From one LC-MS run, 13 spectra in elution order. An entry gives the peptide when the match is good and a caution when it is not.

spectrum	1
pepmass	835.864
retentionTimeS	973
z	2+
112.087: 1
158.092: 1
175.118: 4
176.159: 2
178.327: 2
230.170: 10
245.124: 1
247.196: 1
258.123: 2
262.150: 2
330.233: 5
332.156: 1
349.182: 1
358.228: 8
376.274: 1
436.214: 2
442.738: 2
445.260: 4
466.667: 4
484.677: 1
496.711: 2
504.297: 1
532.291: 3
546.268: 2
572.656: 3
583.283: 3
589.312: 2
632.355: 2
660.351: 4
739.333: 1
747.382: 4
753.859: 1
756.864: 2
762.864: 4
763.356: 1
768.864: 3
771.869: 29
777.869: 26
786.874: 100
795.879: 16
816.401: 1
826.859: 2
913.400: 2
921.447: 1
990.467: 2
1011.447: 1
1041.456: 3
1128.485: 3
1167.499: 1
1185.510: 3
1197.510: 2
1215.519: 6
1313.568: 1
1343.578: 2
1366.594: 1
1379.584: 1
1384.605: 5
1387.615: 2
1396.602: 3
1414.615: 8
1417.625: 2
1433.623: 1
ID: [TMT6plex]-QSSGASSSS[Phospho]FSSSR
Posterior probability: 0.85
Other candidates: [TMT6plex]-QSSGASSS[Phospho]SFSSSR - 0.05
The fragments leave the site open.
Protein's organism: Mus musculus | Measured neutral mass: 1669.713 Da | Order taken from the database: none
Peak annotations (best match): 112.087 (R-NH3 immonium) | 158.092 (y1-NH3) | 175.118 (y1) | 230.170 (intact tag) | 245.124 (y2-NH3) | 262.150 (y2) | 330.233 (a1) | 332.156 (y3-NH3) | 349.182 (y3) | 358.228 (b1) | 436.214 (y4) | 445.260 (b2) | 504.297 (a3) | 532.291 (b3) | 583.283 (y5) | 589.312 (b4) | 632.355 (a5) | 660.351 (b5) | 739.333 (y7-H3PO4) | 747.382 (b6) | 786.874 (parent-H3PO4^2+) | 816.401 (b7-H2O) | 826.859 (parent-H2O^2+) | 913.400 (y9-H3PO4) | 921.447 (b8) | 990.467 (b9-H3PO4) | 1041.456 (y11-H3PO4) | 1128.485 (y12-H3PO4) | 1215.519 (y13-H3PO4)

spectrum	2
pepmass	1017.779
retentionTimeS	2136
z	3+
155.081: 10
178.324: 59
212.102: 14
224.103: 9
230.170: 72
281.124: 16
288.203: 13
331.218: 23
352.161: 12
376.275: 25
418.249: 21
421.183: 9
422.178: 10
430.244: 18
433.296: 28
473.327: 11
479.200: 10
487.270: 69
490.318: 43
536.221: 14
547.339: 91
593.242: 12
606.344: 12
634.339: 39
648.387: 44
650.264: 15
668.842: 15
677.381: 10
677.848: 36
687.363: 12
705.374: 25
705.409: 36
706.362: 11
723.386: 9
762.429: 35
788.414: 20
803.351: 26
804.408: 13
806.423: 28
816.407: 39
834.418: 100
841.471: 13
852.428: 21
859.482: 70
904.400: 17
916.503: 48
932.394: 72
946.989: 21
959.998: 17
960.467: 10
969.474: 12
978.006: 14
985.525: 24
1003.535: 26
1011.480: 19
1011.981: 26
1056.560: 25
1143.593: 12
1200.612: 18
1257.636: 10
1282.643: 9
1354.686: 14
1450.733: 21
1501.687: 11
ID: [TMT6plex]-TSS[Phospho]FAEPGGGGGGGGGGPGGSAS[Phospho]GPGGTGGGK[TMT6plex]
Posterior probability: 0.75
Other candidates: [TMT6plex]-TSS[Phospho]FAEPGGGGGGGGGGPGGS[Phospho]ASGPGGTGGGK[TMT6plex] - 0.20
The fragments leave the site open.
Protein's organism: Mus musculus | Measured neutral mass: 3050.315 Da
Peak annotations (best match): 155.081 (internal-PG) | 212.102 (internal-PGG) | 230.170 (intact tag) | 331.218 (b1) | 376.275 (y1) | 418.249 (b2) | 430.244 (y8^2+) | 433.296 (y2) | 487.270 (b3-H3PO4) | 490.318 (y3) | 547.339 (y4) | 634.339 (b4-H3PO4) | 648.387 (y5) | 677.848 (y15-H3PO4^2+) | 705.374 (b5-H3PO4) | 705.409 (y6) | 706.362 (y16-H3PO4^2+) | 762.429 (y7) | 803.351 (b5) | 834.418 (b6-H3PO4) | 841.471 (y8-H2O) | 859.482 (y8) | 904.400 (a6) | 916.503 (y9) | 932.394 (b6) | 985.525 (y10-H3PO4) | 1011.480 (y26-H3PO4^2+) | 1011.981 (y26-H3PO4^2+ isotope) | 1056.560 (y11-H3PO4) | 1143.593 (y12-H3PO4) | 1200.612 (y13-H3PO4) | 1257.636 (y14-H3PO4) | 1354.686 (y15-H3PO4) | 1501.687 (b17-H3PO4)

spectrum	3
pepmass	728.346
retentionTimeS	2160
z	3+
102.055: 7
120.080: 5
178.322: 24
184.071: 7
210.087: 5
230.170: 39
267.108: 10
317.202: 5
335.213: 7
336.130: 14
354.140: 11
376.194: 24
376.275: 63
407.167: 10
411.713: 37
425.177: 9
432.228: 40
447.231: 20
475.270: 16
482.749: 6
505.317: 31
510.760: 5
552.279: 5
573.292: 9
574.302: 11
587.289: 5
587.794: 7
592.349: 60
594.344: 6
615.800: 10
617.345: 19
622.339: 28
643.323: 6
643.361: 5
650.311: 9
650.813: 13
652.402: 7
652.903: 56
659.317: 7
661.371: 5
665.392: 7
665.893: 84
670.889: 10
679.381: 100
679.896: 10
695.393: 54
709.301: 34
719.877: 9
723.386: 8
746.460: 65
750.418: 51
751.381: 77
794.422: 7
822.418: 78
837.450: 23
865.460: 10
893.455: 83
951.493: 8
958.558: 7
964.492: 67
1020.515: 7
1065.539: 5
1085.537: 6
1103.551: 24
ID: [TMT6plex]-GTSFEAAATS[Phospho]GGSASSEK[TMT6plex]
Posterior probability: 0.95
Protein's organism: Mus musculus | Measured neutral mass: 2182.016 Da | Order taken from the database: G1-S3
Peak annotations: 102.055 (E immonium) | 120.080 (F immonium) | 230.170 (intact tag) | 376.275 (y1) | 475.270 (b3) | 505.317 (y2) | 510.760 (y9-H3PO4^2+) | 592.349 (y3) | 594.344 (a4) | 622.339 (b4) | 661.371 (y4-H2O) | 679.381 (y4) | 723.386 (a5) | 750.418 (y5) | 751.381 (b5) | 794.422 (a6) | 822.418 (b6) | 837.450 (y6) | 865.460 (a7) | 893.455 (b7) | 951.493 (y8) | 964.492 (b8) | 1020.515 (y9-H3PO4) | 1065.539 (b9)

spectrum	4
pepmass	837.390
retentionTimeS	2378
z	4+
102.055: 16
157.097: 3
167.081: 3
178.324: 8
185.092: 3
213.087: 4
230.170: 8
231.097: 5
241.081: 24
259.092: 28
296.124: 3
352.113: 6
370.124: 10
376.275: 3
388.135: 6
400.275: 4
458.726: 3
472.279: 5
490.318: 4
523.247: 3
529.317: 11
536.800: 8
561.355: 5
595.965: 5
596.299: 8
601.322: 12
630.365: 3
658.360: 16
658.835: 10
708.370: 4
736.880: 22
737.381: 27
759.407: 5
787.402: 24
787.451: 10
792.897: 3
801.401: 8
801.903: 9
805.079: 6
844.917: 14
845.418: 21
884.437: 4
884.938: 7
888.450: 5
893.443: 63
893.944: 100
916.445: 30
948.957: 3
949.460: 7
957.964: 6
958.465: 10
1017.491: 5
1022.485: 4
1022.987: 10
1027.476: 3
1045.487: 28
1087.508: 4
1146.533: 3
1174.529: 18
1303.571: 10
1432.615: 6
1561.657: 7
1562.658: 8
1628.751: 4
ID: [TMT6plex]-GLEEEEEEEEEPSEGVDEERPEAGGK[TMT6plex]
Posterior probability: 0.99
Protein's organism: Mus musculus | Measured neutral mass: 3345.531 Da | Order taken from the database: G1-L2, P21-E22
Peak annotations: 102.055 (E immonium) | 157.097 (internal-GV) | 167.081 (internal-PS-H2O) | 185.092 (internal-PS) | 230.170 (intact tag) | 231.097 (internal-EE-CO) | 241.081 (internal-EE-H2O) | 259.092 (internal-EE) | 370.124 (internal-EEE-H2O) | 376.275 (y1) | 388.135 (internal-EEE) | 400.275 (b2) | 472.279 (y7^2+) | 490.318 (y3) | 529.317 (b3) | 536.800 (y8^2+) | 561.355 (y4) | 595.965 (y15^3+) | 596.299 (y15^3+ isotope) | 601.322 (y9^2+) | 630.365 (a4) | 658.360 (b4) | 658.835 (y10^2+) | 708.370 (y11^2+) | 736.880 (y12^2+) | 737.381 (y12^2+ isotope) | 759.407 (a5) | 787.402 (b5) | 787.451 (y6) | 801.401 (y13^2+) | 801.903 (y13^2+ isotope) | 844.917 (y14^2+) | 845.418 (y14^2+ isotope) | 884.437 (y15-H2O^2+) | 884.938 (y15-NH3^2+) | 888.450 (a6) | 893.443 (y15^2+) | 893.944 (y15^2+ isotope) | 916.445 (b6) | 948.957 (y16-H2O^2+) | 957.964 (y16^2+) | 958.465 (y16^2+ isotope) | 1017.491 (a7) | 1022.485 (y17^2+) | 1022.987 (y17^2+ isotope) | 1027.476 (b7-H2O) | 1045.487 (b7) | 1146.533 (a8) | 1174.529 (b8) | 1303.571 (b9) | 1432.615 (b10) | 1561.657 (b11) | 1562.658 (b11 isotope)

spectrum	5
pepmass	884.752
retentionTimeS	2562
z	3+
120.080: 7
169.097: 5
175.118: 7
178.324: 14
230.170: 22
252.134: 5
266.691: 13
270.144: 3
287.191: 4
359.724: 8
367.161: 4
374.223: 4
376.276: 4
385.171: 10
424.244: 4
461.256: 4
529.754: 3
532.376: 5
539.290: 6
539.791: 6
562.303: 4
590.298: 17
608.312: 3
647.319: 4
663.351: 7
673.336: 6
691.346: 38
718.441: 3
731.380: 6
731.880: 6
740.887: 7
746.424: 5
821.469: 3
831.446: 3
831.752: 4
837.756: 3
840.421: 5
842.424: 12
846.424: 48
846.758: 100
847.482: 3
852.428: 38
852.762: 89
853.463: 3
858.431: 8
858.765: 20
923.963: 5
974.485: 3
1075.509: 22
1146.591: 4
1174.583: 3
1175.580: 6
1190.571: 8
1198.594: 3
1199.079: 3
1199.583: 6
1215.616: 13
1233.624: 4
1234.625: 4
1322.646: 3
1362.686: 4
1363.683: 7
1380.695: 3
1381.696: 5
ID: [TMT6plex]-GSSETPATDVFSS[Phospho]TEEGEK[TMT6plex]R
Posterior probability: 0.65
Other candidates: [TMT6plex]-GSSETPATDVFS[Phospho]STEEGEK[TMT6plex]R - 0.25; [TMT6plex]-GSSETPATDVFSST[Phospho]EEGEK[TMT6plex]R - 0.05
The fragments leave the site open.
Protein's organism: Mus musculus | Measured neutral mass: 2651.234 Da
Peak annotations (best match): 120.080 (F immonium) | 175.118 (y1) | 230.170 (intact tag) | 252.134 (internal-TPA-H2O) | 266.691 (y2^2+) | 270.144 (internal-TPA) | 287.191 (b1) | 359.724 (y4^2+) | 374.223 (b2) | 385.171 (internal-PATD) | 424.244 (y5^2+) | 461.256 (b3) | 532.376 (y2) | 539.290 (y7^2+) | 539.791 (y7^2+ isotope) | 562.303 (a4) | 590.298 (b4) | 663.351 (a5) | 673.336 (b5-H2O) | 691.346 (b5) | 718.441 (y4) | 847.482 (y5) | 1075.509 (b9) | 1146.591 (y8-H3PO4) | 1174.583 (b10) | 1190.571 (b19-H3PO4^2+) | 1233.624 (y9-H3PO4) | 1234.625 (y9-H3PO4 isotope) | 1380.695 (y10-H3PO4) | 1381.696 (y10-H3PO4 isotope)

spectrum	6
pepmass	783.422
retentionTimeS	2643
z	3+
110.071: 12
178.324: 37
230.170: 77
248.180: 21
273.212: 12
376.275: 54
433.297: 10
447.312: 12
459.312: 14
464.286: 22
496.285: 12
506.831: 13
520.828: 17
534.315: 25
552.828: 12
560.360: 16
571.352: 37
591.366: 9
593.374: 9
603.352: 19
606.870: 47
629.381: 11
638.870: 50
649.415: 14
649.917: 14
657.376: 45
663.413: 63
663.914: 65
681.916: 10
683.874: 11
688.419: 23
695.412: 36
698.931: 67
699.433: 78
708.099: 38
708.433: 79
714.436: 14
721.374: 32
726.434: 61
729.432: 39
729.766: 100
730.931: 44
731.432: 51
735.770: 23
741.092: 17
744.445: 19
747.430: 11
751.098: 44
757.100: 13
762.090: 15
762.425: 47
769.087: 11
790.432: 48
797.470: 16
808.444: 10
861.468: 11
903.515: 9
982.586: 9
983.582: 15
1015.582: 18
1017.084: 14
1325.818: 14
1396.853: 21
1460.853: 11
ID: [TMT6plex]-M[Oxidation]QK[TMT6plex]EITALAPS[Phospho]TM[Oxidation]K[TMT6plex]
Posterior probability: 0.70
Other candidates: [TMT6plex]-M[Oxidation]QK[TMT6plex]EITALAPST[Phospho]M[Oxidation]K[TMT6plex] - 0.25
The fragments leave the site open.
Measured neutral mass: 2347.244 Da
Peak annotations (best match): 230.170 (intact tag) | 376.275 (y1) | 459.312 (y2-CH4SO) | 496.285 (b4^2+) | 552.828 (b5^2+) | 560.360 (y3-CH4SO) | 603.352 (b6^2+) | 638.870 (b7^2+) | 695.412 (b8^2+) | 730.931 (b9^2+) | 731.432 (b9^2+ isotope) | 762.090 (parent-CH4SO^3+) | 790.432 (y5-H3PO4) | 861.468 (y6-H3PO4) | 1325.818 (b8-CH4SO) | 1396.853 (b9-CH4SO) | 1460.853 (b9)

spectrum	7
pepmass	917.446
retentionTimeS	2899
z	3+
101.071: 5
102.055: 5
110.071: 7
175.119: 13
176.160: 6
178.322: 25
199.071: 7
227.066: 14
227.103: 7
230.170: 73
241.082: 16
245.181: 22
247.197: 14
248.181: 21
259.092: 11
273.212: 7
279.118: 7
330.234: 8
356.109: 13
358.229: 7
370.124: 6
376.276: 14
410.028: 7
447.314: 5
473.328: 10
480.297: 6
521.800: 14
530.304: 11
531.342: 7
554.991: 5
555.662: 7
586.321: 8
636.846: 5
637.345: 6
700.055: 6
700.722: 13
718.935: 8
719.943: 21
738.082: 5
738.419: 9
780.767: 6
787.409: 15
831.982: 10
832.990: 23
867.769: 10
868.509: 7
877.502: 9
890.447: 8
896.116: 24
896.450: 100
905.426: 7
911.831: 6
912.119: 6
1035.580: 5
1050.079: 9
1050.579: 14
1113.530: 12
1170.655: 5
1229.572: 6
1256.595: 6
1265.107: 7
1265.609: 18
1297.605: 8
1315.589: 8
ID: [TMT6plex]-QM[Oxidation]EK[TMT6plex]DETVSDC[Methylthio]SPHIANIGR
Posterior probability: 0.90
Protein's organism: Mus musculus | Measured neutral mass: 2749.316 Da | Order taken from the database: M2-V8, S9-D10, C11-S12, P13-I15, A16-G19
Peak annotations: 101.071 (Q immonium) | 102.055 (E immonium) | 110.071 (H immonium) | 175.119 (y1) | 230.170 (intact tag) | 330.234 (a1) | 358.229 (b1) | 530.304 (y5) | 877.502 (y8) | 896.116 (parent-CH4SO^3+) | 1113.530 (y10) | 1315.589 (y12)

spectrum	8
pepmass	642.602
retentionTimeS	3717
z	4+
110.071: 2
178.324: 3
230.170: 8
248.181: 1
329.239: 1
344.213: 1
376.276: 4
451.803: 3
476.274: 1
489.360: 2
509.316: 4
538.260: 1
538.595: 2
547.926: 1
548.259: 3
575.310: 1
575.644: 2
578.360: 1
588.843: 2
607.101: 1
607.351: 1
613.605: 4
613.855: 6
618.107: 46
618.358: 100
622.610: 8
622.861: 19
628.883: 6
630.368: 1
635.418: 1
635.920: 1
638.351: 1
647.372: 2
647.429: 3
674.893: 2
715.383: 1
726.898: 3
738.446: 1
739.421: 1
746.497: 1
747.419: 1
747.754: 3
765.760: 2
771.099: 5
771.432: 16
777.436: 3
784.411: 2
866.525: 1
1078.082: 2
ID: [TMT6plex]-NSATFK[TMT6plex]S[Phospho]FEDRVGTIK[TMT6plex]
Posterior probability: 0.45
Other candidates: [TMT6plex]-NS[Phospho]ATFK[TMT6plex]SFEDRVGTIK[TMT6plex] - 0.40; [TMT6plex]-NSAT[Phospho]FK[TMT6plex]SFEDRVGTIK[TMT6plex] - 0.15
The fragments leave the site open.
Protein's organism: Mus musculus | Measured neutral mass: 2566.379 Da
Peak annotations (best match): 230.170 (intact tag) | 344.213 (b1) | 376.276 (y1) | 451.803 (y6^2+) | 489.360 (y2) | 509.316 (y7^2+) | 588.843 (b7-H3PO4^2+) | 618.107 (parent-H3PO4^4+) | 618.358 (parent-H3PO4^4+ isotope) | 647.372 (y9^2+) | 647.429 (y4) | 726.898 (b9-H3PO4^2+) | 746.497 (y5) | 784.411 (b10-H3PO4^2+)

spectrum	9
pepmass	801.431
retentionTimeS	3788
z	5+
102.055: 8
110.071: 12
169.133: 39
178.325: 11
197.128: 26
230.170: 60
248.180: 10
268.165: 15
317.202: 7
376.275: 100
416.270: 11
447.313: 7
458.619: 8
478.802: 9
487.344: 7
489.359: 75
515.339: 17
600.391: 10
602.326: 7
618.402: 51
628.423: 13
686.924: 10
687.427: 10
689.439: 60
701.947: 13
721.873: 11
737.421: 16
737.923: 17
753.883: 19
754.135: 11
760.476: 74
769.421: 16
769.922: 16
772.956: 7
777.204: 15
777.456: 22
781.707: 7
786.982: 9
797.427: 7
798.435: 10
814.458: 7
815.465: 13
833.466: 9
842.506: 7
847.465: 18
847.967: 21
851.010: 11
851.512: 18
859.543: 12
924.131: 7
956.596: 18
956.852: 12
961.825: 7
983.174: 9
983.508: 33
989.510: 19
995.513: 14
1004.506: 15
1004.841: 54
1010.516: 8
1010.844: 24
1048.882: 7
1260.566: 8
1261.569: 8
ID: [TMT6plex]-SVVLMS[Phospho]HLGRPDGVPMPDK[TMT6plex]YSLEPVAAELK[TMT6plex]
Posterior probability: 0.85
Other candidates: anything else - 0.15
Protein's organism: Mus musculus | Measured neutral mass: 4002.119 Da | Order taken from the database: M5-E23
Peak annotations: 102.055 (E immonium) | 110.071 (H immonium) | 169.133 (internal-VP-CO) | 197.128 (internal-VP) | 230.170 (intact tag) | 268.165 (internal-PVA) | 317.202 (b1) | 376.275 (y1) | 416.270 (b2) | 478.802 (y7^2+) | 487.344 (a3) | 489.359 (y2) | 515.339 (b3) | 600.391 (y3-H2O) | 618.402 (y3) | 628.423 (b4) | 689.439 (y4) | 760.476 (y5) | 798.435 (internal-PMPDK[TMT6plex]) | 859.543 (y6) | 956.596 (y7)

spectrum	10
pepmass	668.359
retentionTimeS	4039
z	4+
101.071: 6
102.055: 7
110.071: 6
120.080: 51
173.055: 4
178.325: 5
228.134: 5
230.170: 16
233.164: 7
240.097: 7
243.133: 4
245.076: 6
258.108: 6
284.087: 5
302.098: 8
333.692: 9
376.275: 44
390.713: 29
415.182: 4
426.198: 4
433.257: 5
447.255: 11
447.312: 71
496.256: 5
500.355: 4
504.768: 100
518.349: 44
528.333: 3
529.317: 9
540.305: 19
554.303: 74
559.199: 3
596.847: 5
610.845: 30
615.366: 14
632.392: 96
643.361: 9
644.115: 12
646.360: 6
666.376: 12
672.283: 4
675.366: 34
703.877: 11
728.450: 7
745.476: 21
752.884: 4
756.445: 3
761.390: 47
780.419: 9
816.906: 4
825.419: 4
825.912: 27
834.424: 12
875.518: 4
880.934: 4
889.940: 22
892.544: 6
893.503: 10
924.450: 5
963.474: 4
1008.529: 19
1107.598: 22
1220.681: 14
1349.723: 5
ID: [TMT6plex]-LGEHNIDVLEGNEQFINAAK[TMT6plex] via the M+1 peak
Posterior probability: 0.90
Measured neutral mass: 2669.407 Da (M+1 peak) | Order taken from the database: L1-E3, N12-E13
Peak annotations: 101.071 (Q immonium) | 102.055 (E immonium) | 110.071 (H immonium) | 120.080 (F immonium) | 228.134 (internal-NI) | 230.170 (intact tag) | 240.097 (internal-EQ-H2O) | 243.133 (internal-LE) | 258.108 (internal-EQ) | 333.692 (b4^2+) | 376.275 (y1) | 390.713 (b5^2+) | 447.255 (b6^2+) | 447.312 (y2) | 496.256 (b7-NH3^2+) | 504.768 (b7^2+) | 518.349 (y3) | 529.317 (b3) | 554.303 (b8^2+) | 610.845 (b9^2+) | 615.366 (y4-NH3) | 632.392 (y4) | 666.376 (b4) | 675.366 (b10^2+) | 703.877 (b11^2+) | 728.450 (y5-NH3) | 745.476 (y5) | 780.419 (b5) | 816.906 (b13-NH3^2+) | 825.419 (b13^2+) | 875.518 (y6-NH3) | 880.934 (b14-NH3^2+) | 892.544 (y6) | 893.503 (b6) | 1008.529 (b7) | 1107.598 (b8) | 1220.681 (b9) | 1349.723 (b10)

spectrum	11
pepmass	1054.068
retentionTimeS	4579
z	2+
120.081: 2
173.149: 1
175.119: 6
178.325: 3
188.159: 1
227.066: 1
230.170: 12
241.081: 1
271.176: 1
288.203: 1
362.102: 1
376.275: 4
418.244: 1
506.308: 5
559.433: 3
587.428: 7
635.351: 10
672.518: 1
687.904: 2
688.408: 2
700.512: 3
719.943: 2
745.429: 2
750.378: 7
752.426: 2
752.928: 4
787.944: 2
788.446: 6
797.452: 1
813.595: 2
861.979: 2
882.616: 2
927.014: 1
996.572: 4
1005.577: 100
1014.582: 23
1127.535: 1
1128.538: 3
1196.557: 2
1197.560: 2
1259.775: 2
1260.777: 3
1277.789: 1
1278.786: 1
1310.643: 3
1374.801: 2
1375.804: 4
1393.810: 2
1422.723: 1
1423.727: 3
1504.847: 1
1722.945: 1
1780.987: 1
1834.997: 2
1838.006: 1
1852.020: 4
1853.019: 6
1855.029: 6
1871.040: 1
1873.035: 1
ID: [TMT6plex]-K[TMT6plex]LLS[Phospho]YVDDEAFIR
Posterior probability: 0.99
Measured neutral mass: 2106.121 Da | Order taken from the database: Y5-D7, A10-F11
Peak annotations: 120.081 (F immonium) | 175.119 (y1) | 230.170 (intact tag) | 271.176 (y2-NH3) | 288.203 (y2) | 418.244 (y3-NH3) | 506.308 (y4) | 559.433 (a1) | 587.428 (b1) | 635.351 (y5) | 672.518 (a2) | 687.904 (b8-H3PO4^2+) | 688.408 (b8-H3PO4^2+ isotope) | 700.512 (b2) | 750.378 (y6) | 752.426 (b9-H3PO4^2+) | 787.944 (b10-H3PO4^2+) | 813.595 (b3) | 882.616 (b4-H3PO4) | 1127.535 (y9) | 1196.557 (y10-H3PO4) | 1259.775 (b7-H3PO4) | 1374.801 (b8-H3PO4) | 1422.723 (y12-H3PO4)

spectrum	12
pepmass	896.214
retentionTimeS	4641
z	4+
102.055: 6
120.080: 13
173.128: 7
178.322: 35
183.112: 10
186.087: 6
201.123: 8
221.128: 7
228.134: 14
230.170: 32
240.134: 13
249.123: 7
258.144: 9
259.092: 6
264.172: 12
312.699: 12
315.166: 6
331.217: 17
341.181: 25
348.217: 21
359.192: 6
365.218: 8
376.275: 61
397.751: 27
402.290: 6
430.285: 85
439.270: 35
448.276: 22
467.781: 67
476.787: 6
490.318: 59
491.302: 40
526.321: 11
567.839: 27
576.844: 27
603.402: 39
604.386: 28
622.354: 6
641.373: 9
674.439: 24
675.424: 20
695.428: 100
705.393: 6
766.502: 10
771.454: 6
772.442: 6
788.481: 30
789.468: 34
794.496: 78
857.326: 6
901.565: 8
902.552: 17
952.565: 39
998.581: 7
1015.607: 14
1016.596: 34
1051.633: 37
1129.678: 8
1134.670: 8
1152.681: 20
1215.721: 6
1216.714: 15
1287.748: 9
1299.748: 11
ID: [TMT6plex]-TVPPAVTGVTFLS[Phospho]GGQSEEEASINLNAINK[TMT6plex]
Posterior probability: 0.50
Other candidates: [TMT6plex]-TVPPAVTGVTFLSGGQS[Phospho]EEEASINLNAINK[TMT6plex] - 0.40
The fragments leave the site open.
Protein's organism: Mus musculus | Measured neutral mass: 3580.827 Da
Peak annotations (best match): 102.055 (E immonium) | 120.080 (F immonium) | 173.128 (internal-VT-CO) | 183.112 (internal-VT-H2O) | 186.087 (internal-GQ) | 201.123 (internal-VT) | 221.128 (internal-TF-CO) | 228.134 (internal-IN) | 230.170 (intact tag) | 240.134 (internal-VTG-H2O) | 249.123 (internal-TF) | 258.144 (internal-VTG) | 259.092 (internal-EE) | 315.166 (internal-SIN) | 331.217 (b1) | 359.192 (internal-TGVT) | 365.218 (internal-VPPA) | 376.275 (y1) | 402.290 (a2) | 430.285 (b2) | 490.318 (y2) | 603.402 (y3) | 674.439 (y4) | 695.428 (b5) | 766.502 (a6) | 771.454 (y5-NH3) | 788.481 (y5) | 794.496 (b6) | 901.565 (y6) | 952.565 (b8) | 998.581 (y7-NH3) | 1015.607 (y7) | 1051.633 (b9) | 1134.670 (b10-H2O) | 1152.681 (b10) | 1215.721 (y9) | 1299.748 (b11)

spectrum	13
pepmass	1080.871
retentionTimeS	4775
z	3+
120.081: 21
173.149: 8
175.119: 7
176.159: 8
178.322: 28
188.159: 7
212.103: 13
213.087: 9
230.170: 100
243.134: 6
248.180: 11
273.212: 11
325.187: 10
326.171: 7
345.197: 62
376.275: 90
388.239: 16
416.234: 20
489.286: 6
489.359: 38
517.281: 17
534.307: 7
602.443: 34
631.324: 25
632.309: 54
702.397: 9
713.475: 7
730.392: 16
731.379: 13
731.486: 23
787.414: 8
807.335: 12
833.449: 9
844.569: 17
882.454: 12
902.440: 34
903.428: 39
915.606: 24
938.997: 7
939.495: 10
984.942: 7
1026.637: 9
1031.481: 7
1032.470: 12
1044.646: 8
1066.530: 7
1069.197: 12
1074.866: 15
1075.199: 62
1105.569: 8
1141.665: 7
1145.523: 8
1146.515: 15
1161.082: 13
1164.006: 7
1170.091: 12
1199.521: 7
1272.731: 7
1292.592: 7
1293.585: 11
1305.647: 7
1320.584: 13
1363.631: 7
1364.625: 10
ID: [TMT6plex]-DATNVGDEGGFAPNILENS[Phospho]EALELVK[TMT6plex]
Posterior probability: 0.85
Other candidates: [TMT6plex]-DATNVGDEGGFAPNILENS[Phospho]EALEVLK[TMT6plex] - 0.05
These differ by one swap of neighbours.
Protein's organism: Mus musculus | Measured neutral mass: 3239.591 Da | Order taken from the database: P13-V25
Peak annotations (best match): 120.081 (F immonium) | 212.103 (internal-PN) | 230.170 (intact tag) | 243.134 (internal-LE) | 325.187 (internal-PNI) | 345.197 (b1) | 376.275 (y1) | 388.239 (a2) | 416.234 (b2) | 489.286 (a3) | 517.281 (b3) | 631.324 (b4) | 702.397 (a5) | 730.392 (b5) | 787.414 (b6) | 882.454 (y13-NH3^2+) | 902.440 (b7) | 939.495 (y14^2+) | 1031.481 (b8) | 1074.866 (parent-H2O^3+) | 1075.199 (parent-NH3^3+) | 1105.569 (y18^2+) | 1145.523 (b10) | 1161.082 (y19-H2O^2+) | 1170.091 (y19^2+) | 1292.592 (b11) | 1293.585 (b11 isotope) | 1305.647 (y22^2+) | 1363.631 (b12) | 1364.625 (b12 isotope)

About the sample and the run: Organism: Mus musculus. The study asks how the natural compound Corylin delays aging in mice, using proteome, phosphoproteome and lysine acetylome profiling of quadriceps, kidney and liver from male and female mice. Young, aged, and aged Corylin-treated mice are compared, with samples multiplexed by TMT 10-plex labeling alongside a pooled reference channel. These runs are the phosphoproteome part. Proteins were cut into peptides with trypsin. The instrument was Orbitrap Fusion Lumos.